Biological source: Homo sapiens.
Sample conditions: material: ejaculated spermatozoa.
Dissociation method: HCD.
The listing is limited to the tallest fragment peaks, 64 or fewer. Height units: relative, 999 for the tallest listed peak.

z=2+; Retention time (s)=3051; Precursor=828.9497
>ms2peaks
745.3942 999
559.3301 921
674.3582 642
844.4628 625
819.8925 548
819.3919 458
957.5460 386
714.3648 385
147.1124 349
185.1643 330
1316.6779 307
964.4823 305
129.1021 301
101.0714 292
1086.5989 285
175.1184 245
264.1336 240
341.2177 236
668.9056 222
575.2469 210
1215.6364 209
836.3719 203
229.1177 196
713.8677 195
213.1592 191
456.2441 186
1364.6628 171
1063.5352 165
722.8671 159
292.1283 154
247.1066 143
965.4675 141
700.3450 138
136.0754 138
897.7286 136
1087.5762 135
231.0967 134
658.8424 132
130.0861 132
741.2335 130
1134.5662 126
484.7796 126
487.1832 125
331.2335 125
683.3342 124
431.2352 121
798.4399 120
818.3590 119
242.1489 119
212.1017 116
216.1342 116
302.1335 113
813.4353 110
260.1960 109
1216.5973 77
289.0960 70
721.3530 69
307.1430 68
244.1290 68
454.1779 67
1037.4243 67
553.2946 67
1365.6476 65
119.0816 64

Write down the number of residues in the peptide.
The peptide is 14 residues long.

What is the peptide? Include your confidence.
VLQTEELVAN[Deamidated]KQQR, 99%

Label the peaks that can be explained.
{"immonium Q": 101.0714, "y1": 175.1184, "a2": 185.1643, "b2": 213.1592, "N[Deamidated]K-CO internal": 216.1342, "TE internal": 231.0967, "LQ internal": 242.1489, "N[Deamidated]K internal": 244.1290, "b3": 341.2177, "y3": 431.2352, "b5-H2O": 553.2946, "y4": 559.3301, "y11++": 658.8424, "y5": 674.3582, "b6": 700.3450, "y12-H2O++": 713.8677, "y12-NH3++": 714.3648, "y12++": 722.8671, "y6": 745.3942, "b7": 813.4353, "y7": 844.4628, "y8": 957.5460, "y10": 1215.6364, "y11": 1316.6779}

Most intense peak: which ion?
At m/z 745.3942: y6, corresponding to the last 6 residues (ANKQQR), charge 1+.

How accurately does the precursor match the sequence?
Calculated m/z 828.9494 implies an error of +0.4 ppm.

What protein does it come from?
Semenogelin-1 (SEMG1, P04279), residues 195 to 208.

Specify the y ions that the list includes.
y1, y3, y4, y5, y6, y7, y8, y10, y11 and y12.